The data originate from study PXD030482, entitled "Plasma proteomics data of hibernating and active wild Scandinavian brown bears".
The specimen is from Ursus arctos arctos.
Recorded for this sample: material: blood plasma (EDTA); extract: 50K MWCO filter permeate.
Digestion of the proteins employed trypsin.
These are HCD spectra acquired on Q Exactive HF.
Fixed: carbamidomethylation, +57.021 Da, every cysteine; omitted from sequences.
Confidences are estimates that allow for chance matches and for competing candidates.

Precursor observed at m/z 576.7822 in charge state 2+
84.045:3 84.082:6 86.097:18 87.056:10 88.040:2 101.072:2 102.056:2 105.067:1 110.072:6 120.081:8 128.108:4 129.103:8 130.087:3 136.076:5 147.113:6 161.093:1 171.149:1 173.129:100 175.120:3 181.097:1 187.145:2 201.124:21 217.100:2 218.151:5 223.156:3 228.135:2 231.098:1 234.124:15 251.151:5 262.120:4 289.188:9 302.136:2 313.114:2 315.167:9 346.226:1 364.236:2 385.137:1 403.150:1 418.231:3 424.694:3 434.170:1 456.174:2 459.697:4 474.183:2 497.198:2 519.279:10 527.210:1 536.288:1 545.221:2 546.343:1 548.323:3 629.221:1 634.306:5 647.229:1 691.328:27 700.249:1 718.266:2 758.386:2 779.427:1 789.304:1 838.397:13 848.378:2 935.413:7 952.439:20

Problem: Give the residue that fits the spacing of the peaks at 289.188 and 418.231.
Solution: Measured gap 129.043 versus residue mass 129.043: a match to glutamate (E).

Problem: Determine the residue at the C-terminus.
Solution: Lysine, written K.

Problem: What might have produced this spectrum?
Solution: SINFGDTEAAK
Match confidence: confident, 99%
Alternative assignments: n/a

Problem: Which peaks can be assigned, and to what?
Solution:
173.129: a2
691.328: y7
201.124: b2
952.439: y9
86.097: L/I immonium
234.124: NF-CO internal
838.397: y8
519.279: y5
87.056: N immonium
315.167: b3
289.188: y3
129.103: y1-H2O
120.081: F immonium
935.413: b9
147.113: y1
84.082: K-NH3 immonium
218.151: y2
634.306: y6
262.120: NF internal
418.231: y4
130.087: y1-NH3
84.045: E-H2O immonium
88.040: D immonium
228.135: IN internal
302.136: TEA internal
102.056: E immonium
231.098: TE internal
434.170: NFGD internal
403.150: GDTE internal

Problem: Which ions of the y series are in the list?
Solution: y1, y2, y3, y4, y5, y6, y7, y8 and y9.